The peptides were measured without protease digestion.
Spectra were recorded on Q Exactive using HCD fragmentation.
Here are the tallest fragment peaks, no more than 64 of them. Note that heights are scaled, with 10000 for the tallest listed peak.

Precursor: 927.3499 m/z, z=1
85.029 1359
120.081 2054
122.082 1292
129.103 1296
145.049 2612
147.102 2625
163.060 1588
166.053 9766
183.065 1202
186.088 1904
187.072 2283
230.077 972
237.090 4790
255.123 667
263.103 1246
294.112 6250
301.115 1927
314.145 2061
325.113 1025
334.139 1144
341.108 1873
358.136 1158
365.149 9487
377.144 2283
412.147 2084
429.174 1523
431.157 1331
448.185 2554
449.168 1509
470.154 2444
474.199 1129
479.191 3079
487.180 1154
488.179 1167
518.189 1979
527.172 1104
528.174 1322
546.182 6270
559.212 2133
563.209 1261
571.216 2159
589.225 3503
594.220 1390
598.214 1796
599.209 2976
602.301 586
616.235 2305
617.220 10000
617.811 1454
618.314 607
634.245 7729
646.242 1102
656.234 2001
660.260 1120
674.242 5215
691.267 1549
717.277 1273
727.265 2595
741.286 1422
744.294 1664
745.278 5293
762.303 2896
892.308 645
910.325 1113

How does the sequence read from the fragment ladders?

For the precursor at m/z 927.3499 in charge state 1+, the neutral mass is 926.343 Da.

y series, C-terminal residue first, counted from water plus a proton (19.018):
y1 166.053: +147.035 = M(+15.99)
y2 237.090: +71.037 = A
y3 294.112: +57.022 = G
y4 365.149: +71.037 = A
y5 479.191: +114.042 = N
y6 594.220: +115.029 = D
y7 741.286: +147.066 = F
Delta (MH+ - last y): 186.06 = a gap that could be W, or A + D, or E + G

b series, read from the N-terminus, beginning at a proton (1.007):
b 187.072: +186.065 = a gap that could be W, or A + D, or E + G
b 334.139: +147.067 = F
b 449.168: +115.029 = D
b 563.209: +114.041 = N
b 634.245: +71.036 = A
b 691.267: +57.022 = G
b 762.303: +71.036 = A
Interval from the last b ion to the full peptide (MH+ less H2O): 147.04 = M(+15.99)

These singly charged ions give only part of the sequence: [186.065]FDNAGAM[Oxidation].

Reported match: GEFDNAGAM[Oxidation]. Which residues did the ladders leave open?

GE weighs 186.064, for the gap of 186.065.
Whole peptide: calculated 926.344 Da, measured 926.343.

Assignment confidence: near certain
Interpreted peaks: 166.05 y1, 237.09 y2, 294.11 y3, 365.15 y4, 479.19 y5, 594.22 y6, 741.29 y7, 187.07 b2, 334.14 b3, 449.17 b4, 563.21 b5, 634.25 b6, 691.27 b7, 762.30 b8, 431.16 b4-18, 546.18 b5-17, 616.24 b6-18, 617.22 b6-17, 674.24 b7-17, 744.29 b8-18, 745.28 b8-17, 910.33 p-17, 186.09 internal NA, 230.08 internal DN, 263.10 internal FD, 301.12 internal DNA, 314.15 internal NAGA, 358.14 internal DNAG, 377.14 internal FDN, 448.19 internal FDNA, 120.08 imm F